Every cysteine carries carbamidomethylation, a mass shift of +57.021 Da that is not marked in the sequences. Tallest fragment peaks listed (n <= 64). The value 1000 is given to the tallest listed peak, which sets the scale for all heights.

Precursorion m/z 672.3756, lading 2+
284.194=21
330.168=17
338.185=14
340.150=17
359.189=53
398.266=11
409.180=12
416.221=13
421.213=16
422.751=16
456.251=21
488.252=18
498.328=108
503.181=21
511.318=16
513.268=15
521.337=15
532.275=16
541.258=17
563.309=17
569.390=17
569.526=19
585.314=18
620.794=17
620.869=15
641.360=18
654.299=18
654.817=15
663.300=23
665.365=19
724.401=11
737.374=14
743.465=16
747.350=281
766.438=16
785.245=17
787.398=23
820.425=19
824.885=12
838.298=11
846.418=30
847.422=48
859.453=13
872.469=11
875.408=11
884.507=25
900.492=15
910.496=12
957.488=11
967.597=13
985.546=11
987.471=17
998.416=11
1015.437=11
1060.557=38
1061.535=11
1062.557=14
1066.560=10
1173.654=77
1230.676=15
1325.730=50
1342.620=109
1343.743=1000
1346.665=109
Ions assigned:
ion	m/z
y_3+	359.19
y_7+	747.35
y_8+	846.42
y_9+	1060.56
y_10+	1173.65
y_11+	1230.68
b_3+	284.19
b_4+	498.33
b_8+	884.51
b_9+	985.55
b_7-NH3+	766.44
precursor+	1343.74
Likeliest peptide: LGIK[hydroxyisobutyryl]VGETTPDK
Posterior probability: 90%
Mods: hydroxyisobutyrylation on K4
Chemical formula: C59H102N14O21
Calculated monoisotopic mass: 1342.7344 Da
Explained intensity: 61%
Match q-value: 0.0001
Protein's organism: Mus musculus
Measured neutral mass: 1342.737 Da

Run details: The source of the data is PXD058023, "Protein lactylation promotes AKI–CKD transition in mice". The sample was taken from Mus musculus. Sample conditions: material: kidney. Proteins were subjected to digestion with trypsin. Instrument for these spectra: timsTOF Pro. Multiply charged fragments may be listed at their singly charged m/z, since the data were charge-deconvoluted.